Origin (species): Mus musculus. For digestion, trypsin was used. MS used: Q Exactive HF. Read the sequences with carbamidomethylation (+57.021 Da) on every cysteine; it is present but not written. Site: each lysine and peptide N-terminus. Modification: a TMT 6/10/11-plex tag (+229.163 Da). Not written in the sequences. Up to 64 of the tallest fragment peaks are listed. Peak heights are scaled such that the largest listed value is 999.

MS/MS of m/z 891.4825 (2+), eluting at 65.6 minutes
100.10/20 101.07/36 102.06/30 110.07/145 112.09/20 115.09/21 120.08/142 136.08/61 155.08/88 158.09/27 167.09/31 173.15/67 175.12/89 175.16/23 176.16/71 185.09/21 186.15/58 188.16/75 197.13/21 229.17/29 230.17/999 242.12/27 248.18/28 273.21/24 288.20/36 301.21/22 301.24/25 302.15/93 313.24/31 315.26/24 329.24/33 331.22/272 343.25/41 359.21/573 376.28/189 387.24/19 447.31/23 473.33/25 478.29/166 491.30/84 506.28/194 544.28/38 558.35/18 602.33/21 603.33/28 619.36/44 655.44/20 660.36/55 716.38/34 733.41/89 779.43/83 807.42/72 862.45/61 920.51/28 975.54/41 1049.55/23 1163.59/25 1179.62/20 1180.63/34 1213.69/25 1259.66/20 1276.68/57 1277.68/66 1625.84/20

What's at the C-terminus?
It is aspartate (D).

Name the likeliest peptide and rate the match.
EFPGFLENQKD
Est. probability: 0.99

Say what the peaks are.
101.07 → immonium Q
102.06 → immonium E
120.08 → immonium F
155.08 → internal PG
230.17 → cleaved tag
302.15 → internal FPG
331.22 → a1
359.21 → b1
478.29 → a2
491.30 → y2
506.28 → b2
544.28 → internal PGFLE
603.33 → b3
619.36 → y3
660.36 → b4
716.38 → y4-NH3
733.41 → y4
779.43 → a5
807.42 → b5
862.45 → y5
920.51 → b6
975.54 → y6
1049.55 → b7
1163.59 → b8
1179.62 → y8
1276.68 → y9
1277.68 → y9+i

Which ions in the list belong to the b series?
b1, b2, b3, b4, b5, b6, b7 and b8.

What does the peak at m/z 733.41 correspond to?
The peak at m/z 733.41 is y4: the last 4 residues (NQKD), charge 1+.